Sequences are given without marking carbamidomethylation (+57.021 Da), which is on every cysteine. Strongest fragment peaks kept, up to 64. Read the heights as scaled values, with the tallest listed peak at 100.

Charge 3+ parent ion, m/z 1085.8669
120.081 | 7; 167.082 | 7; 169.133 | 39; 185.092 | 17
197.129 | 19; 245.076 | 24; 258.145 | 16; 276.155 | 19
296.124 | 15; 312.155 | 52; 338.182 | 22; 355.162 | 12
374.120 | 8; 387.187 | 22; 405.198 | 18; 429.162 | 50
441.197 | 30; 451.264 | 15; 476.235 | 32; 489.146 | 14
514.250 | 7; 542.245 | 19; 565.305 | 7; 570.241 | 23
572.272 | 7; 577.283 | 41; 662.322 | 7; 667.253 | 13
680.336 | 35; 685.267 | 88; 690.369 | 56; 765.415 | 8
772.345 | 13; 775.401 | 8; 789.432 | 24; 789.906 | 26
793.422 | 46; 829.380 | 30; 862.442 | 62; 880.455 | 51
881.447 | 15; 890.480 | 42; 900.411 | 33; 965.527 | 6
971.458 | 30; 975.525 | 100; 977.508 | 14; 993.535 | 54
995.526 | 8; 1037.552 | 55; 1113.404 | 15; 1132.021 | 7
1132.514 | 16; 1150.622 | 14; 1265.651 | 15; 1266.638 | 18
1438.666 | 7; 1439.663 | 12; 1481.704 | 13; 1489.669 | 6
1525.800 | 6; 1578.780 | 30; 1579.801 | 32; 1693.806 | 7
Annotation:
m/z 276.155: y(2)
m/z 405.198: y(3)
m/z 476.235: y(4)
m/z 577.283: y(5)
m/z 690.369: y(6)
m/z 789.432: y(7)
m/z 890.480: y(8)
m/z 1037.552: y(9)
m/z 1150.622: y(10)
m/z 1265.651: y(11)
m/z 1578.780: y(14)
m/z 789.906: y(14)^2
m/z 1693.806: y(15)
m/z 1132.021: y(20)^2
m/z 338.182: b(3)
m/z 451.264: b(4)
m/z 565.305: b(5)
m/z 680.336: b(6)
m/z 793.422: b(7)
m/z 880.455: b(8)
m/z 993.535: b(9)
m/z 258.145: y(2)-H2O
m/z 387.187: y(3)-H2O
m/z 662.322: b(6)-H2O
m/z 775.401: b(7)-H2O
m/z 862.442: b(8)-H2O
m/z 975.525: b(9)-H2O
m/z 1481.704: b(27)-H2O^2
m/z 167.082: int. PS-H2O
m/z 169.133: int. PV-CO
m/z 185.092: int. PS
m/z 197.129: int. PV
m/z 245.076: int. DE
m/z 312.155: int. PVD
m/z 374.120: int. DEE
m/z 429.162: int. EDPS
m/z 441.197: int. PVDE
m/z 489.146: int. DEED
m/z 542.245: int. PSEDI
m/z 570.241: int. PVDEE
m/z 685.267: int. PVDEED
m/z 120.081: immonium F
m/z 1132.514: y(20)^2 isotope
Sequence: ISHLNDLSIPVDEEDPSEDIFTVLTAEEK - firm
Chemical formula: C142H223N33O54 | Calculated monoisotopic mass: 3254.5718 Da | Error: +2.2 ppm | Share of listed intensity explained: 80% | Protein match: Pseudouridylate synthase 7 homolog (PUS7, Q96PZ0) | Protein positions: 148-176 | Organism: Homo sapiens

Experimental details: The sample was obtained from Homo sapiens. Conditions of this sample: strain: U2OS; material: cells. Proteolysis was carried out with trypsin. Spectra from Q Exactive.